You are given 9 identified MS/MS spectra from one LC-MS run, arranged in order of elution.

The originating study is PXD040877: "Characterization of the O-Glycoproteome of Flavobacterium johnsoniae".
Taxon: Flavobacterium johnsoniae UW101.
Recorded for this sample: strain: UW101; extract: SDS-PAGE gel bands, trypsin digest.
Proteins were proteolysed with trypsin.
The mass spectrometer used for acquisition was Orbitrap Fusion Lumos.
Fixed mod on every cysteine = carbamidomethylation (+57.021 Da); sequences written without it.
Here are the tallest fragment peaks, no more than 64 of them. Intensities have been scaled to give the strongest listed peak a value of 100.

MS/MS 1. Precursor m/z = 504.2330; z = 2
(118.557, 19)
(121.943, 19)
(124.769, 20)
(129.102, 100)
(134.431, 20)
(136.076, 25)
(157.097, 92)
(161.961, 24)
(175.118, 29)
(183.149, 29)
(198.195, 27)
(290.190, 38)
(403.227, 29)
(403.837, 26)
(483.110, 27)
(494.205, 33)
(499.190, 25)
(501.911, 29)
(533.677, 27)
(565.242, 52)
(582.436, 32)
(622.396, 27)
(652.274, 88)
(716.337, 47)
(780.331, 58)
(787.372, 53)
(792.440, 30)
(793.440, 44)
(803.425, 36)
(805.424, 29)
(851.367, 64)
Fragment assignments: 129.102 a(2) | 157.097 b(2) | 175.118 y(1) | 494.205 y(4) | 565.242 y(5) | 652.274 y(6) | 716.337 y(8)-CH4SO | 780.331 y(8) | 787.372 y(9)-CH4SO | 851.367 y(9)
Potential peptides:
1. GVAGASAGM[+15.9949]DR	0.99
Formula: C38H66N14O16S
Precursor error: +1.2 ppm
From protein: Uridylate kinase (pyrH, A5FMF5)
Location: 57-67
Precursor neutral mass: 1006.451 Da
Residues whose order the peaks leave open: G1-V2, G4-A5, G8-D10

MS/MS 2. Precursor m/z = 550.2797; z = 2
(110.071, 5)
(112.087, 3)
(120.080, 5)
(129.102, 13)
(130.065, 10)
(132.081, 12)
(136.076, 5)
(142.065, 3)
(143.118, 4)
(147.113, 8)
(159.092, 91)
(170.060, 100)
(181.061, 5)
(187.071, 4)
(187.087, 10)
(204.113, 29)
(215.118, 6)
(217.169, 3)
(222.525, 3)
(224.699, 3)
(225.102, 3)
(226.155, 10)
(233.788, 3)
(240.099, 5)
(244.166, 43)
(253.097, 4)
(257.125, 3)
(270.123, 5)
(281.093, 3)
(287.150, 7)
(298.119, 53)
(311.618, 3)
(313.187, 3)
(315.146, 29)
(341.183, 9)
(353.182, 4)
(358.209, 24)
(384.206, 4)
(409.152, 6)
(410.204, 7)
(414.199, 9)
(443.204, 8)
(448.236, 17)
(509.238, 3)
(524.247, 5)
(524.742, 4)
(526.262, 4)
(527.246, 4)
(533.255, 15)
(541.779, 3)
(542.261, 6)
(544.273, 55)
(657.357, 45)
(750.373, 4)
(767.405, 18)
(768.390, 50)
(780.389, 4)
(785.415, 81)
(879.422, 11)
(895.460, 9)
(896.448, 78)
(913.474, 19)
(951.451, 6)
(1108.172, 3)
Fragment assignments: 129.102 y(1)-H2O | 147.113 y(1) | 159.092 imm. W | 187.071 internal-GE | 226.155 y(2)-H2O | 244.166 y(2) | 257.125 internal-QQ | 287.150 a(2) | 298.119 b(2)-NH3 | 315.146 b(2) | 341.183 y(3)-NH3 | 358.209 y(3) | 384.206 y(7)-H2O++ | 414.199 internal-LGEN | 443.204 b(3) | 448.236 y(8)-H2O++ | 526.262 y(5)-H2O | 527.246 y(5)-NH3 | 544.273 y(5) | 657.357 y(6) | 767.405 y(7)-H2O | 768.390 y(7)-NH3 | 785.415 y(7) | 895.460 y(8)-H2O | 896.448 y(8)-NH3 | 913.474 y(8)
Potential peptides:
1. WQQLGENPK	0.99
Formula: C49H74N14O15
Precursor error: -0.9 ppm
From protein: Dihydrofolate synthase/folylpolyglutamate synthase (Fjoh_0461, A5FMS8)
Location: 283-291
Precursor neutral mass: 1098.545 Da
Residues whose order the peaks leave open: G5-E6

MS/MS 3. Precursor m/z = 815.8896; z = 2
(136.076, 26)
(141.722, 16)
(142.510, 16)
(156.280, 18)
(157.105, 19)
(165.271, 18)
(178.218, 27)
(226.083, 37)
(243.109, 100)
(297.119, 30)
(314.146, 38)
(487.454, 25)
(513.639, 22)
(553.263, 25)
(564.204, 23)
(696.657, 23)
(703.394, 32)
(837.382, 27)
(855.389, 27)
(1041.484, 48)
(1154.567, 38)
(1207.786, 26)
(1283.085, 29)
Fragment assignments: 136.076 imm. Y | 226.083 b(2)-NH3 | 243.109 b(2) | 297.119 b(3)-NH3 | 314.146 b(3) | 837.382 y(7)-H2O | 855.389 y(7) | 1041.484 y(9) | 1154.567 y(10)
Potential peptides:
1. NQAYISVYDNTTNK	0.90
Formula: C70H107N19O26
Precursor error: +0.7 ppm
From protein: YD repeat protein (Fjoh_2667, A5FDH9)
Location: 527-540
Precursor neutral mass: 1629.765 Da
Residues whose order the peaks leave open: N1-Q2, S6-V7, Y8-K14

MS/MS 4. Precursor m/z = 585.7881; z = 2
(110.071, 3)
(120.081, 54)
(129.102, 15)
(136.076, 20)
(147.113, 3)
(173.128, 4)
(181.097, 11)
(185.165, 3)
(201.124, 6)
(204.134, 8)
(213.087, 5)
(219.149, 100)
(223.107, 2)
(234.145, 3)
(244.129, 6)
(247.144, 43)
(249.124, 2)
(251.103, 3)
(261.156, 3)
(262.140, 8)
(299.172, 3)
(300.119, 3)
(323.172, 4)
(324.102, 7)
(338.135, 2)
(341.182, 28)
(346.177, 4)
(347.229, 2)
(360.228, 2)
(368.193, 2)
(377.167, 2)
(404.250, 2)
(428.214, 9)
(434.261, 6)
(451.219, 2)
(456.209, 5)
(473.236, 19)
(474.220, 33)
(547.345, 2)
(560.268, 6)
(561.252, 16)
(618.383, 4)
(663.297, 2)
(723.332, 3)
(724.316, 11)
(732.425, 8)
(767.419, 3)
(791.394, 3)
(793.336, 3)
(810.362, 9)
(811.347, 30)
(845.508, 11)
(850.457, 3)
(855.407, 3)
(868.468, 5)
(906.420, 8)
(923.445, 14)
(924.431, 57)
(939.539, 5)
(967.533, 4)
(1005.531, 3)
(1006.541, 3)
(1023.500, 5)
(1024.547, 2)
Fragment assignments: 120.081 imm. F | 173.128 internal-SL-CO | 201.124 internal-SL | 219.149 a(2) | 234.145 y(2) | 247.144 b(2) | 347.229 y(3) | 360.228 b(3) | 434.261 y(4) | 793.336 y(7)-H2O | 811.347 y(7) | 906.420 y(8)-H2O | 924.431 y(8) | 1023.500 y(9)
Potential peptides:
1. FVIDM[+15.9949]DSLKS	0.99
Formula: C51H83N11O18S
Precursor error: -1.9 ppm
From protein: Alcohol dehydrogenase GroES domain protein (Fjoh_3293, A5FER6)
Location: 343-352
Precursor neutral mass: 1169.562 Da
Residues whose order the peaks leave open: D4-D6, K9-S10

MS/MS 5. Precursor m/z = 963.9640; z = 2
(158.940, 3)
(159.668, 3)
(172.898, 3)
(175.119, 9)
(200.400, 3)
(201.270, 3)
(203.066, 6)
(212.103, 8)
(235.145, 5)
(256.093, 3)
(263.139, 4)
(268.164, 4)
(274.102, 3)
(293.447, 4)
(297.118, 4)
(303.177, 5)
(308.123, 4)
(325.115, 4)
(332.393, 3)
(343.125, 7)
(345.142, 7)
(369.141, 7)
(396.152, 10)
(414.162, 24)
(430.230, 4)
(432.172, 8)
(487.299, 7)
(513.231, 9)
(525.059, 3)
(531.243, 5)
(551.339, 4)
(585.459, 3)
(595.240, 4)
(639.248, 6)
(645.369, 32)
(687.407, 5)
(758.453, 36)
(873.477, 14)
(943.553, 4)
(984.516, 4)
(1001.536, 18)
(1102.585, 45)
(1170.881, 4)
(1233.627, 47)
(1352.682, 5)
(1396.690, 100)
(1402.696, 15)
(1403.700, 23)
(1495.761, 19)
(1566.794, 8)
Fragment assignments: 175.119 y(1) | 203.066 b(2) | 235.145 internal-VY-CO | 256.093 internal-DGT-H2O | 263.139 internal-VY | 274.102 internal-DGT | 303.177 y(2) | 343.125 b(4)-H2O | 345.142 internal-TQD | 414.162 b(5)-H2O | 432.172 b(5) | 487.299 y(4) | 513.231 b(6)-H2O | 531.243 b(6) | 645.369 y(6) | 758.453 y(7) | 873.477 y(8) | 984.516 y(9)-NH3 | 1001.536 y(9) | 1102.585 y(10) | 1233.627 y(11) | 1396.690 y(12) | 1495.761 y(13) | 1566.794 y(14)
Potential peptides:
1. SDGTAVYMTQDIGTAIQR	0.99
Formula: C80H131N23O30S
Precursor error: -1.0 ppm
From protein: Arginine--tRNA ligase (argS, A5FND6)
Location: 323-340
Precursor neutral mass: 1925.913 Da
Residues whose order the peaks leave open: S1-D2, G3-T4, G13-T14, A15-I16

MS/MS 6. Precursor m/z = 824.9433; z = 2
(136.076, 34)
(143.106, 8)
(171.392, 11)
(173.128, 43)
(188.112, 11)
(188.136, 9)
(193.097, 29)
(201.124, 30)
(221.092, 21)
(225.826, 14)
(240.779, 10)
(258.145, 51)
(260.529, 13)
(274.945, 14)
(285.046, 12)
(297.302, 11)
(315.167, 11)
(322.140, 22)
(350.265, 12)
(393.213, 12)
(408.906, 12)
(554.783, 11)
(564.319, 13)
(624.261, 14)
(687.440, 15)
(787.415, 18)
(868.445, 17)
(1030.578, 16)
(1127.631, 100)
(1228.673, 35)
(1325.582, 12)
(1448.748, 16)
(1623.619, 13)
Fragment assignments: 136.076 imm. Y | 173.128 a(2) | 193.097 internal-GY-CO | 201.124 b(2) | 221.092 internal-GY | 258.145 b(3) | 315.167 internal-NSI | 322.140 internal-GYT | 564.319 y(10)++ | 687.440 y(6) | 1030.578 y(9) | 1127.631 y(10) | 1228.673 y(11)
Potential peptides:
1. SLGYTPDEVNSILLK	0.90
Formula: C74H121N17O25
Precursor error: +0.1 ppm
From protein: Acetate kinase (ackA, A5FE24)
Location: 252-266
Precursor neutral mass: 1647.872 Da
Residues whose order the peaks leave open: S1-L2, D7-V9, N10-K15

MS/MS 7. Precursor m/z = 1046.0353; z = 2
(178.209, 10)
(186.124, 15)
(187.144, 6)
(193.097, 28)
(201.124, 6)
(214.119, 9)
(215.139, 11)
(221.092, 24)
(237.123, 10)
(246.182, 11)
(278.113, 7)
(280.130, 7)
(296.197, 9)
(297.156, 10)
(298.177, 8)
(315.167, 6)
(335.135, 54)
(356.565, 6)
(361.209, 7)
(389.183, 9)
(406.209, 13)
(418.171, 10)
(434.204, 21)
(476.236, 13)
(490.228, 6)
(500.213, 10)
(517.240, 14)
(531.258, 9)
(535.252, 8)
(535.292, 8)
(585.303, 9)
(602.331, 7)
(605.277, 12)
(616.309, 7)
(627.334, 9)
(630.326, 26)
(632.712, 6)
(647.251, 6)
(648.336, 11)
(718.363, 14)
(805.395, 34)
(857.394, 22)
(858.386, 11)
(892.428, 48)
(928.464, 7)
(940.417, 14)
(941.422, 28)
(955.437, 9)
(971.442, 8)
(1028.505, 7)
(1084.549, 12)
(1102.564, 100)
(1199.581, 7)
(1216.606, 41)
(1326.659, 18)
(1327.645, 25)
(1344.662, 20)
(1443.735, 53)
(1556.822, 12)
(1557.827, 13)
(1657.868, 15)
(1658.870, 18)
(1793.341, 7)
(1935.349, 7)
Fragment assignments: 186.124 internal-NV-CO | 187.144 internal-TI-CO | 193.097 a(2) | 201.124 internal-VT | 214.119 internal-NV | 215.139 internal-TI | 221.092 b(2) | 246.182 y(2) | 278.113 internal-YN | 297.156 internal-NVT-H2O | 298.177 internal-PLS | 315.167 internal-NVT | 335.135 b(3) | 361.209 y(3) | 406.209 a(4) | 434.204 b(4) | 476.236 y(4) | 517.240 b(5)-H2O | 535.252 b(5) | 605.277 y(5) | 627.334 internal-PLSSLE | 630.326 b(6)-H2O | 648.336 b(6) | 718.363 y(6) | 805.395 y(7) | 892.428 y(8) | 1084.549 y(10)-H2O | 1102.564 y(10) | 1199.581 y(11)-NH3 | 1216.606 y(11) | 1326.659 y(12)-H2O | 1327.645 y(12)-NH3 | 1344.662 y(12) | 1443.735 y(13) | 1556.822 y(14) | 1557.827 y(14) 13C | 1657.868 y(15) | 1658.870 y(15) 13C
Potential peptides:
1. GYNVTIVQNPLSSLEDDVK	0.99
Formula: C91H147N23O33
Precursor error: +1.4 ppm
From protein: AB hydrolase-1 domain-containing protein (Fjoh_4027, A5FCM6)
Location: 59-77
Precursor neutral mass: 2090.056 Da
Residues whose order the peaks leave open: G1-Y2, P10-L11, V18-K19

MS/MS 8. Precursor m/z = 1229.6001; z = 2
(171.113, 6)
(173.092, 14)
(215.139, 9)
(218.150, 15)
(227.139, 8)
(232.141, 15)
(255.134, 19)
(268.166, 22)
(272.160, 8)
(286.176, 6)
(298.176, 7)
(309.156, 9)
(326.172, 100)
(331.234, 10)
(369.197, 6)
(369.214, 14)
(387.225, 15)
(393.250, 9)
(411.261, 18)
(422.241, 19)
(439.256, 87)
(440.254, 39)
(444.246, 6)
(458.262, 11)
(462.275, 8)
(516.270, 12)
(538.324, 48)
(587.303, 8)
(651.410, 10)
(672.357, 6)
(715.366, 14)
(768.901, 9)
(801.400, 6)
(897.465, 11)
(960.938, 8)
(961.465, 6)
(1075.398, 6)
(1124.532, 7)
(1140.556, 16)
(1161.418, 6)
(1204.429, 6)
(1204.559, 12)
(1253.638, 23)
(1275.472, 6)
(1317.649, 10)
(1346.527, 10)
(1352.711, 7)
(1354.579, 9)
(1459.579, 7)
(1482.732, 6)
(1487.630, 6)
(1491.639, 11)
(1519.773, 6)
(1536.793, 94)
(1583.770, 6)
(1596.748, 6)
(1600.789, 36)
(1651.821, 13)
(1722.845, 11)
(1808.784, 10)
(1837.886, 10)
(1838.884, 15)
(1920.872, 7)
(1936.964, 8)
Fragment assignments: 173.092 b(2) | 232.141 y(2) | 268.166 b(3)-H2O | 272.160 internal-TAV | 286.176 b(3) | 369.197 y(3) | 369.214 b(4)-H2O | 387.225 b(4) | 440.254 b(5)-H2O | 458.262 b(5) | 516.270 y(4) | 587.303 y(5) | 672.357 b(7) | 715.366 y(6) | 897.465 y(8)-CH4SO | 961.465 y(8) | 1140.556 y(10)-CH4SO | 1204.559 y(10) | 1253.638 y(11)-CH4SO | 1317.649 y(11) | 1352.711 y(12)-CH4SO | 1536.793 y(14)-CH4SO | 1583.770 y(14)-NH3 | 1600.789 y(14) | 1651.821 y(15)-CH4SO | 1837.886 y(17)-CH4SO | 1838.884 y(17)-CH4SO 13C | 1936.964 y(18)-CH4SO
Potential peptides:
1. ATITAVDADPSVLNEM[+15.9949]VQAFHGR	0.99
Formula: C105H168N30O36S
Precursor error: -4.1 ppm
From protein: Aminotransferase (Fjoh_1747, A5FJ40)
Location: 278-300
Precursor neutral mass: 2457.186 Da
Residues whose order the peaks leave open: A1-T2, V6-D7, A8-D9, P10-V12, N14-E15, M16-V17, G22-R23

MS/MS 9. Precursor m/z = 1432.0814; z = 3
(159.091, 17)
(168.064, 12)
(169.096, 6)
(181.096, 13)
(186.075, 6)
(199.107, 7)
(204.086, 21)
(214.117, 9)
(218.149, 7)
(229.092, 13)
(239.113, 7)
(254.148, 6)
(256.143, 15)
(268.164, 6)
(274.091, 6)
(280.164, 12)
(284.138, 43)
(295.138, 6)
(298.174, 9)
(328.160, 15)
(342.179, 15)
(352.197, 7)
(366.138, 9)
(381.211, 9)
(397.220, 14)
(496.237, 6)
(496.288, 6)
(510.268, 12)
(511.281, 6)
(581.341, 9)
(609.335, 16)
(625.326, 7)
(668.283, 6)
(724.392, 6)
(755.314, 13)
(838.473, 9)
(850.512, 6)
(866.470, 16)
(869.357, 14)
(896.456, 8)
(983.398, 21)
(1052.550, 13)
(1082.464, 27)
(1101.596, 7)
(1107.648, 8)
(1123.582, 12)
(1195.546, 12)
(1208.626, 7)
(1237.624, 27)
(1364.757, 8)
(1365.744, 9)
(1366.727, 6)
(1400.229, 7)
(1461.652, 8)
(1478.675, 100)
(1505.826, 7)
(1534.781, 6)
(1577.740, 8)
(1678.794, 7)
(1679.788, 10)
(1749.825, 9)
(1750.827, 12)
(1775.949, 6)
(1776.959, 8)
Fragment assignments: 159.091 imm. W | 218.149 y(2) | 268.164 internal-PAV | 280.164 internal-PTV-H2O | 298.174 internal-PTV | 328.160 internal-VNN | 342.179 internal-PPF | 381.211 y(3) | 397.220 internal-PWI | 496.237 y(4) | 496.288 internal-VPWI | 510.268 internal-PPFPA | 511.281 internal-PTVVN | 609.335 internal-PPFPAV | 625.326 internal-PTVVNN | 668.283 y(6) | 755.314 y(7) | 850.512 b(8) | 869.357 y(8) | 983.398 y(9) | 1082.464 y(10) | 1101.596 b(21)++ | 1107.648 b(11) | 1195.546 y(11) | 1364.757 b(13) | 1400.229 b(27)-NH3++ | 1461.652 y(13)-NH3 | 1478.675 y(13) | 1577.740 y(14) | 1678.794 y(15) | 1679.788 y(15) 13C | 1749.825 y(16) | 1750.827 y(16) 13C | 1775.949 b(17) | 1776.959 b(17) 13C
Potential peptides:
1. IKPPFPAVSGLWANPTVVNNVETIATVPWIVNNSGDDYAK	0.90
Formula: C198H301N49O58
Precursor error: +2.6 ppm
From protein: NADH-quinone oxidoreductase subunit F (nuoF, A5FKK2)
Location: 190-229
Precursor neutral mass: 4293.222 Da
Residues whose order the peaks leave open: I1-V8, S9-L11, W12-A13, N14-V17, V18-V21, E22-I24, P28-W29, G35-D36, A39-K40